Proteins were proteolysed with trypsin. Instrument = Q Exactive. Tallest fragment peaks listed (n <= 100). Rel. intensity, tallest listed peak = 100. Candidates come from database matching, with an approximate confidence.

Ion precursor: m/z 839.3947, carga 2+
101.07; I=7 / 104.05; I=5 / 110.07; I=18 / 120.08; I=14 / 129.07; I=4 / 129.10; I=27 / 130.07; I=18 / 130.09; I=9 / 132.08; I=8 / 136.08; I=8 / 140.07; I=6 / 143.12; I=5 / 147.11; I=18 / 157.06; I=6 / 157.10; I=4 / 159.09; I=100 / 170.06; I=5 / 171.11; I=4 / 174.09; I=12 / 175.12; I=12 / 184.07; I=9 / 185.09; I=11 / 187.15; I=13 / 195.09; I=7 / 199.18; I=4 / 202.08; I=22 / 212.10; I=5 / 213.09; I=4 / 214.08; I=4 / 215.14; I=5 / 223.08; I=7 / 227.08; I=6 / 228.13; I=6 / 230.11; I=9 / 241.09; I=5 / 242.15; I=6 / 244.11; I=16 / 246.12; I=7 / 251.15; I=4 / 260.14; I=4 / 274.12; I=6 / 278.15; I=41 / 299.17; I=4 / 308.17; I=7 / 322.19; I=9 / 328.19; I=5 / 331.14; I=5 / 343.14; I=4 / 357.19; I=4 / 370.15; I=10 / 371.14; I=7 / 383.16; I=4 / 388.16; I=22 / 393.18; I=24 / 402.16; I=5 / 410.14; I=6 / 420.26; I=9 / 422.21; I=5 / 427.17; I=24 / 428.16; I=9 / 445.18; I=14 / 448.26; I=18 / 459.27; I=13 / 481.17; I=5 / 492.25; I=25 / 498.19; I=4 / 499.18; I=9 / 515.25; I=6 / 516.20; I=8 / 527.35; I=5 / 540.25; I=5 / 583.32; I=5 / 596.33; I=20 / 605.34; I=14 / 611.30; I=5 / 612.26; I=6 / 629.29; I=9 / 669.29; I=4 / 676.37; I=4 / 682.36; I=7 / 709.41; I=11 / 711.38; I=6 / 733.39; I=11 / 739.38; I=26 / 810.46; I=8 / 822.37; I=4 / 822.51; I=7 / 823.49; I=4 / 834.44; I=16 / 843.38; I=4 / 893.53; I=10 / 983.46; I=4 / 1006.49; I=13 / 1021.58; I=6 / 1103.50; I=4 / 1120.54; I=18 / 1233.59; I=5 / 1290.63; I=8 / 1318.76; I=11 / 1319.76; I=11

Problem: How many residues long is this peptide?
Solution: It has 16 residues.

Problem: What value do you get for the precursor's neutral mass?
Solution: Evaluating 2 × (m/z − 1.00728) gives 1676.775 Da.

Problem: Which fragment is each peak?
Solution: 159.09 (W immonium), 278.15 (y2), 129.10 (y1-18), 492.25 (y4), 427.17 (b4-18), 393.18 (y3), 202.08 (b2), 388.16 (b3), 147.11 (y1), 1120.54 (y11), 244.11 (int WG), 834.44 (y8), 605.34 (y5), 445.18 (b4), 1006.49 (y10), 174.09 (a2), 733.39 (y7), 370.15 (b3-18), 428.16 (b4-17), 184.07 (b2-18), 230.11 (int TGA), 130.09 (y1-17), 1290.63 (y13), 101.07 (int GA-28), 371.14 (b3-17), 246.12 (int SW-28), 228.13 (int IN), 242.15 (int GAI), 274.12 (int SW), 143.12 (int GI-28), 212.10 (int TGA-18), 104.05 (M immonium), 328.19 (int IVD), 331.14 (int SWG), 540.25 (b5-18), 1103.50 (y11-17), 129.07 (int GA), 357.19 (int WGI), 171.11 (int GI), 676.37 (y6), 260.14 (y2-18)

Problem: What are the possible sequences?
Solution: {"NSWGINGDTGAIVDMK": "99%"}